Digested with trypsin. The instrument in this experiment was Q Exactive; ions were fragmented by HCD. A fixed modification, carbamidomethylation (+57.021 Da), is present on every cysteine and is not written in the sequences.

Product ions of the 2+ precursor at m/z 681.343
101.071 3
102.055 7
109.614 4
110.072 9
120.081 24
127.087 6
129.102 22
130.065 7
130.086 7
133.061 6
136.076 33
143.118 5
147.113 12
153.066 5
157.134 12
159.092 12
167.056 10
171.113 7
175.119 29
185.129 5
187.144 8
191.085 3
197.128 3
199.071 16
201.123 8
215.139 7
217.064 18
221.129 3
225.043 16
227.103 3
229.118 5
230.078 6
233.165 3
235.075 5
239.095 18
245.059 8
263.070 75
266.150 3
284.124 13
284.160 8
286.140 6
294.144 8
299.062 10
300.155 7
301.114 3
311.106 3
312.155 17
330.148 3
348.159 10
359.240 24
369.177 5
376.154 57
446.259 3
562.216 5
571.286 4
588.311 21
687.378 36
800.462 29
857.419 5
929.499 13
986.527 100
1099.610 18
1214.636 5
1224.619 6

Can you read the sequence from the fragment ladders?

Precursor at m/z 681.343 and 2+, hence neutral mass 1360.671 Da.

The y series is read from the C-terminus and starts from water plus a proton (19.018):
y1 175.119: +156.101 = R
y3 359.240: +184.121 = possibly A + L/I (order not shown)
y5 588.311: +229.071 = possibly D + N (order not shown)
y6 687.378: +99.067 = V
y7 800.462: +113.084 = L/I
y8 929.499: +129.037 = E
y9 986.527: +57.028 = G
y10 1099.610: +113.083 = L/I
y11 1214.636: +115.026 = D
The whole peptide (MH+) lies 147.04 above the last y ion, matching M(+15.99)

b ladder as read from the N-terminus, with a proton (1.007) as the base:
b2 263.070: +262.063 = possibly D + M(+15.99), or M + M (order not shown)
b3 376.154: +113.084 = L/I
b? 562.216: +186.062 = possibly W, or A + D, or E + G (order not shown)

So far the sequence reads M(ox)DLGELV{229.071}{184.121}R, with masses in place of the unread parts. Each L may be isoleucine.

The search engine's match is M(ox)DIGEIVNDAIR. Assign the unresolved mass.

229.071 Da is ND, whose residues add up to 229.070.
184.121 Da is AI, whose residues add up to 184.121.
The whole peptide comes to 1360.666 Da, against 1360.671 measured.

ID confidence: very high, 99%
Assigned peaks: y1 = 175.12, y3 = 359.24, y5 = 588.31, y6 = 687.38, y7 = 800.46, y8 = 929.50, y9 = 986.53, y10 = 1099.61, y11 = 1214.64, b2 = 263.07, b3 = 376.15, b5 = 562.22, y5-NH3 = 571.29, b2-CH4SO = 199.07, b2-H2O = 245.06, b3-CH4SO = 312.16, b4-CH4SO = 369.18, a2 = 235.08, a3 = 348.16, internal IG-CO = 143.12, internal AI-CO = 157.13, internal IG = 171.11, internal AI = 185.13, internal DI-CO = 201.12, internal DI = 229.12, internal ND = 230.08, internal DIG = 286.14, internal IGE = 300.16, internal NDA = 301.11, immonium E = 102.06